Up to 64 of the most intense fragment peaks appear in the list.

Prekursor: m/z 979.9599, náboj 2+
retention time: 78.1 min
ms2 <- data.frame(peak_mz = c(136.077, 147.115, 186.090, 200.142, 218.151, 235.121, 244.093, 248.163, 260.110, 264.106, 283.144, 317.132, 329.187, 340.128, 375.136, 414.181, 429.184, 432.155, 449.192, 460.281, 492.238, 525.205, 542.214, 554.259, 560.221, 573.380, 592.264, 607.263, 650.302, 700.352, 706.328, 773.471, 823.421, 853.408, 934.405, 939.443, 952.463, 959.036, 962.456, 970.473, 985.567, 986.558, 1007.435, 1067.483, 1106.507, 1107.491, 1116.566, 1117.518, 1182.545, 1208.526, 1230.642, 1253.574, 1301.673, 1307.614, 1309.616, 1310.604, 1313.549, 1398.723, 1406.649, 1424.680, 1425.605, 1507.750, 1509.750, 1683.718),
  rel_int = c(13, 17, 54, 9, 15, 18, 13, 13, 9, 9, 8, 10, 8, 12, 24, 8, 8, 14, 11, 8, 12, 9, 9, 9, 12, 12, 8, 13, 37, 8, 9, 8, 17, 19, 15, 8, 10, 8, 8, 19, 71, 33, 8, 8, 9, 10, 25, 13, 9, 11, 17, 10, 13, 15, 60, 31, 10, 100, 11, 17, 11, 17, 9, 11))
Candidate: KFMQDPMEVFVDDETK
Certainty: 99%
Chemical formula: C86H131N19O29S2
Mass error: +12.8 ppm
Matched intensity: 25%
Backbone bonds with an ion: 9 of 15
Source protein: ATP-dependent RNA helicase DDX39A (DDX39A, O00148)
Protein positions: 240-255
Taxon: Homo sapiens
Peak identities:
  147.115 y(1)
  248.163 y(2)
  375.136 internal MQD
  492.238 y(4)
  607.263 y(5)
  650.302 b(5)
  706.328 y(6)
  853.408 y(7)
  952.463 y(8)
  1007.435 b(8)
  1106.507 b(9)
  1253.574 b(10)
  1309.616 y(11)
  1406.649 y(12)-H2O
  1683.718 y(14)

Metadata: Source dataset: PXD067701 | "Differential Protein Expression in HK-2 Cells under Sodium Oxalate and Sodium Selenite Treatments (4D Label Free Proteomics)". Taxon: Homo sapiens. Sample conditions: strain: HK-2; material: cells; treatment: sodium oxalate. Peptides were generated by digestion with trypsin. These are HCD spectra acquired on Q Exactive.